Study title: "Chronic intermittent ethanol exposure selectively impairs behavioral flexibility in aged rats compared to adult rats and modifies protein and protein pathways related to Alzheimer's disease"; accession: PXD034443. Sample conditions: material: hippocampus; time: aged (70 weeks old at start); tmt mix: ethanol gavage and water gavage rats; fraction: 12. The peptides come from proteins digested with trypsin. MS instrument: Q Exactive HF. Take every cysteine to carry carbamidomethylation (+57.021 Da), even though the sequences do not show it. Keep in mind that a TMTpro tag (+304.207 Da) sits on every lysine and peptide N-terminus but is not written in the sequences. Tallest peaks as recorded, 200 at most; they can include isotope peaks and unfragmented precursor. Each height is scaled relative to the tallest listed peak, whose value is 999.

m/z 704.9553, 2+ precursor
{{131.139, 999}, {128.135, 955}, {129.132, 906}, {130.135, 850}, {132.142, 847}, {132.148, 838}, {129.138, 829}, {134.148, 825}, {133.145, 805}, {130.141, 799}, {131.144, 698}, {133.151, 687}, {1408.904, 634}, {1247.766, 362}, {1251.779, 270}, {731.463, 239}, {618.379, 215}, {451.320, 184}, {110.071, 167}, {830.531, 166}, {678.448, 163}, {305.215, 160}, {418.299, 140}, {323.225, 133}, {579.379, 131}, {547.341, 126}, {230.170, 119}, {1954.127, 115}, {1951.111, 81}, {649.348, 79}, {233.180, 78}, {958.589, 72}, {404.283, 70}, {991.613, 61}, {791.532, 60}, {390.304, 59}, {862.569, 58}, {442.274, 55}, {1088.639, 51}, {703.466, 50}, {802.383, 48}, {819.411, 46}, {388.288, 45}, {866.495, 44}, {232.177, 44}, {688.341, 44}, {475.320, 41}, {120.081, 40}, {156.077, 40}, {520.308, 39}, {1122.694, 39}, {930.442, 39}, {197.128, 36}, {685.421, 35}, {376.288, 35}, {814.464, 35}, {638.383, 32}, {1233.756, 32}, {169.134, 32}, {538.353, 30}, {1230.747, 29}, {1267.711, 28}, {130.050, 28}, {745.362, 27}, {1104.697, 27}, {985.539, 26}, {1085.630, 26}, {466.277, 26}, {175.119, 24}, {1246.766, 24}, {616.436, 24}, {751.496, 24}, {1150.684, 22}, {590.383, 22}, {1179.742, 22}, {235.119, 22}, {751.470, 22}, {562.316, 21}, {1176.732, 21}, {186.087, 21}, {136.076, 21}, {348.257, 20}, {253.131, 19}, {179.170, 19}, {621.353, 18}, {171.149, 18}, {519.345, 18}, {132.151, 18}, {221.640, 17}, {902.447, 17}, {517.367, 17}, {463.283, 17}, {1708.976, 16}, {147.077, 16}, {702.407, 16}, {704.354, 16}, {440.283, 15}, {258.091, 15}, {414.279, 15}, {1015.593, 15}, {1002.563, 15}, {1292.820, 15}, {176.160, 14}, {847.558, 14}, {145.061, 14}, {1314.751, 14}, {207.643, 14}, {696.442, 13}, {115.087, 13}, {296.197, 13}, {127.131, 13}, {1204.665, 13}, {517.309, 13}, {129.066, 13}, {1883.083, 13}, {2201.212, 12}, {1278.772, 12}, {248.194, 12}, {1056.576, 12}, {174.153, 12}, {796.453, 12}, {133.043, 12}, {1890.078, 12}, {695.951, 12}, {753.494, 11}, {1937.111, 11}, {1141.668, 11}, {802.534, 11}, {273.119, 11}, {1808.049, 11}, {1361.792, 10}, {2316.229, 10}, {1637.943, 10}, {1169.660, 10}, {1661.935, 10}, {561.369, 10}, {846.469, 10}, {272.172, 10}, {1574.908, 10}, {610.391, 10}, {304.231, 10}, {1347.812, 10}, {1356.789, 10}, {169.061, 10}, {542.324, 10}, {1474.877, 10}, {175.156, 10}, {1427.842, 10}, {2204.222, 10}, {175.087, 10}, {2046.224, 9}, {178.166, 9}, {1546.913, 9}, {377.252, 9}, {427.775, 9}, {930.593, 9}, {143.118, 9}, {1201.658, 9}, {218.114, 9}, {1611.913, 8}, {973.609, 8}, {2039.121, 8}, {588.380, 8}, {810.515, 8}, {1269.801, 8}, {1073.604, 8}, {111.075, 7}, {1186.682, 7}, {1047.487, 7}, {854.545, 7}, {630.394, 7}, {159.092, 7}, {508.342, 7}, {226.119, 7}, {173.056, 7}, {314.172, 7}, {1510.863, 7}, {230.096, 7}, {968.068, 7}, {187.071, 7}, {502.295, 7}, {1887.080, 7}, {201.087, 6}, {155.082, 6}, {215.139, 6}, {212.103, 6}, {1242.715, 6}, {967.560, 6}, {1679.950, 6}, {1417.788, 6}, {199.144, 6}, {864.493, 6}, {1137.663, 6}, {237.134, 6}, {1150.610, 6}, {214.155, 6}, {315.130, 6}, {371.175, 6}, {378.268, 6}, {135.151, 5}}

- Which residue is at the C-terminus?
  Lysine, written K.

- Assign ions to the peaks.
  451.320: y1 +K, 579.379: y2 +Q, 678.448: y3 +V, 791.532: y4 +I, 862.569: y5 +A, 991.613: y6 +E, 418.299: b1 +L, 547.341: b2 +E, 618.379: b3 +A, 731.463: b4 +I, 830.531: b5 +V, 958.589: b6 +Q, 561.369: y2-H2O, 973.609: y6-H2O, 390.304: a1, 519.345: a2, 590.383: a3, 703.466: a4, 802.534: a5, 930.593: a6, 695.951: parent-H2O++, 696.442: parent-NH3++, 1408.904: parent, 314.172: int EAI, 305.215: intact tag, 127.131: reporter, 128.135: reporter, 129.132: reporter, 129.138: reporter, 130.135: reporter, 130.141: reporter, 131.139: reporter, 131.144: reporter, 132.142: reporter, 132.148: reporter, 132.151: reporter, 133.145: reporter, 133.151: reporter, 134.148: reporter, 135.151: reporter

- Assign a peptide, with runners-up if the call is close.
  LEAIVQK - 99%

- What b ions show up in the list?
  b1, b2, b3, b4, b5 and b6.

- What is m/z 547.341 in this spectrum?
  The peak at m/z 547.341 is the ion b2, which here means the first 2 residues (LE), charge 1+.